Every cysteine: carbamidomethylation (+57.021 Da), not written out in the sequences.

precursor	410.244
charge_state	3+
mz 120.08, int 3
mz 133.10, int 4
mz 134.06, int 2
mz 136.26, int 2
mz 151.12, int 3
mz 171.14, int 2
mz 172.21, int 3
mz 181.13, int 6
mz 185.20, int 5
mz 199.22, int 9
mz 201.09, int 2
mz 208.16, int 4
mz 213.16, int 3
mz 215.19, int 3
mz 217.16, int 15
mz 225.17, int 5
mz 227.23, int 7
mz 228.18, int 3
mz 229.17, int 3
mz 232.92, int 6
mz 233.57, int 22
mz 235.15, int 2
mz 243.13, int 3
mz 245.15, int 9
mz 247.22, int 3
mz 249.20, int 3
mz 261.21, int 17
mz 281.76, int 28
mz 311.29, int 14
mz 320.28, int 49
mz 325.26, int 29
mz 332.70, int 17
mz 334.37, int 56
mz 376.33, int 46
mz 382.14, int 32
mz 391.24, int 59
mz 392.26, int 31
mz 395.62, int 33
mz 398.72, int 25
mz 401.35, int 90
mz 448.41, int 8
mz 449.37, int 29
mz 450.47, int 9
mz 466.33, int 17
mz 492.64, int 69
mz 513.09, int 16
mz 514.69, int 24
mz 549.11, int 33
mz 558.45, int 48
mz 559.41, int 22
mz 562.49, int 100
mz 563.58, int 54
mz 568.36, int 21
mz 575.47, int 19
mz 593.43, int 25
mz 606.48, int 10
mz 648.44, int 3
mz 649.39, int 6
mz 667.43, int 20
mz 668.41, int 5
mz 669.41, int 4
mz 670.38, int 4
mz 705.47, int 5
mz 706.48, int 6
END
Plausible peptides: {"THIDTVINALK[Label:2H(4)]": "strong"}
Modifications: a SILAC label on K11 | Chemical formula: C54H89[2H]4N15O17 | Intensity explained: 28% | Bond coverage: 5 of 10 | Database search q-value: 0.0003 | Protein match: AP-2 complex subunit alpha-1 (AP2A1, O95782) | Location: 368-378 | Taxon: Homo sapiens | Measured neutral mass: 1227.710 Da | Order not fixed by the main ion series: T1-D4, N8-L10
Peak annotations:
151.12: y1
449.37: y4
562.49: y5
281.76: y5^2+
382.14: y7^2+
568.36: b5
667.43: b6
334.37: b6^2+
247.22: y2-NH3
325.26: b6-H2O^2+
450.47: y4 iso1
668.41: b6 iso1

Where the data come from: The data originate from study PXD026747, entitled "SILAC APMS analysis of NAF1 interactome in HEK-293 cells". In terms of species, the sample is from Homo sapiens. Sample conditions: strain: Flp-In T-REx 293; material: cells; time: 3 h induction. Cleaved with trypsin. MS/MS acquired on LTQ Orbitrap Elite. Fragments were measured at unit resolution, so match them within 0.5 m/z.